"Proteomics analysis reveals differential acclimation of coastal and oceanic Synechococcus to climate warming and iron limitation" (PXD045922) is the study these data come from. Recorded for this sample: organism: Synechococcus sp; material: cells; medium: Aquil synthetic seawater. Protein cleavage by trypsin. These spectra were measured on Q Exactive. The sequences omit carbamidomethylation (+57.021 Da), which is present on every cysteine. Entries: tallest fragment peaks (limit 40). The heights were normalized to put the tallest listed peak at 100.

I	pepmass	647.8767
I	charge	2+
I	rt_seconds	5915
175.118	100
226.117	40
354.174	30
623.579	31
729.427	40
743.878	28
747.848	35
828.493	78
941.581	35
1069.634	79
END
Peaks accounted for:
m/z 175.118: y1
m/z 729.427: y6
m/z 828.493: y7
m/z 941.581: y8
m/z 1069.634: y9
m/z 226.117: b2
m/z 354.174: b3
Possible sequences:
  PQQIVIAEQLR (secure, 99%)
Mods: none | Theoretical neutral mass: 1293.7405 Da | Matched intensity: 81% | Order taken from the database: P1-Q2, I6-L10